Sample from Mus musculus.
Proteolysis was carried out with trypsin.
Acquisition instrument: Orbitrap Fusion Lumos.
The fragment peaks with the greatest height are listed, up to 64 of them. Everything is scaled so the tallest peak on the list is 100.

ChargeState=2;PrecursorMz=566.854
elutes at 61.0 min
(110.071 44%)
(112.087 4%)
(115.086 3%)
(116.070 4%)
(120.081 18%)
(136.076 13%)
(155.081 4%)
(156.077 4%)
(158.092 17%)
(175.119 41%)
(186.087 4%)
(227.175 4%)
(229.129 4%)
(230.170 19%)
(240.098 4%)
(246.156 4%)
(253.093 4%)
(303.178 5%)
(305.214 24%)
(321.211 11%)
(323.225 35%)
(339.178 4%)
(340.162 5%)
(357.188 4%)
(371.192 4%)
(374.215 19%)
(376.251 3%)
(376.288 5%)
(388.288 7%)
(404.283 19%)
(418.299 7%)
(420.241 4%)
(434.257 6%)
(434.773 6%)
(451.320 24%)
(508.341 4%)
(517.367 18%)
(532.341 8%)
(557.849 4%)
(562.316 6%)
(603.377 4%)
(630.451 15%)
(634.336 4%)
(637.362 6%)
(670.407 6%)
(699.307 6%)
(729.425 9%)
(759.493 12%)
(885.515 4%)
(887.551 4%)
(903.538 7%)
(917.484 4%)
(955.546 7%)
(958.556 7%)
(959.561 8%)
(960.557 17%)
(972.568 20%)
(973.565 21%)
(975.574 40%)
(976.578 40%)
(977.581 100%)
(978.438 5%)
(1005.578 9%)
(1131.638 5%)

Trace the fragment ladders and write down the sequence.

The precursor m/z of 566.854 at charge 2+ translates to a neutral mass of 1131.693 Da.

y ions, from the C-terminus, starting at water plus a proton (19.018):
y1 175.119: +156.101 = R
y2 246.156: +71.037 = A
y3 374.215: +128.059 = Q
y? 729.425: +355.210 = a gap of unknown composition
From the last y ion to the intact peptide (MH+): 403.28 = V with the terminal +304.21

b series (read from the N-terminus; start 1.007, a proton):
b1 404.283: +403.276 = V with the terminal +304.21
b2 517.367: +113.084 = L/I
b3 630.451: +113.084 = L/I
b4 759.493: +129.042 = E
b5 887.551: +128.058 = Q
Subtracting water and the last b ion from MH+: 227.14 = a mass that would fit A + R, or L/I + N, or Q + V

The sequence assigned to this spectrum is (+304.21)-VLLEQAR, and its computed mass is 1131.694 Da. The ladders do not distinguish L from I.

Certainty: 0.99
Peak labels:
Imm-R-NH3: 112.087
y1-NH3: 158.092
y1: 175.119
y2-NH3: 229.129
y2: 246.156
cleaved tag: 305.214
y3-NH3: 357.188
LEQ internal: 371.192
y3: 374.215
a1: 376.288
b1: 404.283
b2: 517.367
prec-H2O 2+: 557.849
b3: 630.451
y6: 729.425
b4: 759.493
b5: 887.551